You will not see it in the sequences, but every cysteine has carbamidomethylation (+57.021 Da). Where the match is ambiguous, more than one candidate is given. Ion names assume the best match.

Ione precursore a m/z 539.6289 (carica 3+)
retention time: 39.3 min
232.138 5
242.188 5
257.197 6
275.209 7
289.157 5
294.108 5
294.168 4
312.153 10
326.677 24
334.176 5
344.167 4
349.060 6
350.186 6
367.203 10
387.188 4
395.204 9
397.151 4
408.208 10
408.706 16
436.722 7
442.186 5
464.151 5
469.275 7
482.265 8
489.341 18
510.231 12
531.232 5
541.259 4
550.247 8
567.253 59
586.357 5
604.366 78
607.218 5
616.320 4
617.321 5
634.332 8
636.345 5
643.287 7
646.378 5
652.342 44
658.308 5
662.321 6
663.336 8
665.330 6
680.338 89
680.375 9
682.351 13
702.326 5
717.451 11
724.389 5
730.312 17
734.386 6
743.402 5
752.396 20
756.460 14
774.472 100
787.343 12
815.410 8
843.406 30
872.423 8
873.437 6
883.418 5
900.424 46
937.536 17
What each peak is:
275.209,y2 +KK
489.341,y4 +TI
604.366,y5 +D
717.451,y6 +L
774.472,y7 +G
937.536,y8 +Y
469.275,y8²⁺
680.375,y12²⁺
752.396,y14²⁺ +GS
395.204,b4
510.231,b5 +N[+0.9840]
567.253,b6 +G
680.338,b7 +L
843.406,b8 +Y
900.424,b9 +G
257.197,y2-H2O
586.357,y5-H2O
756.460,y7-H2O
662.321,b7-H2O
652.342,a7
815.410,a8
872.423,a9
242.188,internal-IK
334.176,internal-GLY
387.188,internal-GLDT
397.151,internal-GSHN[+0.9840]
Leading candidate: LGSHN[+0.9840]GLYGLDTIKK [secure, 98%]
PTMs: deamidation on N5
Molecular formula: C72H117N19O23
Precursor error: +4.9 ppm
Bonds covered: 11 of 14
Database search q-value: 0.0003
Residues whose order the peaks leave open: G2-S3, T12-I13

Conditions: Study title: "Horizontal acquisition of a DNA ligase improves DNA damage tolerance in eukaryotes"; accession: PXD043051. Species: Adineta vaga. Peptides were generated by digestion with trypsin. Recorded on timsTOF Pro.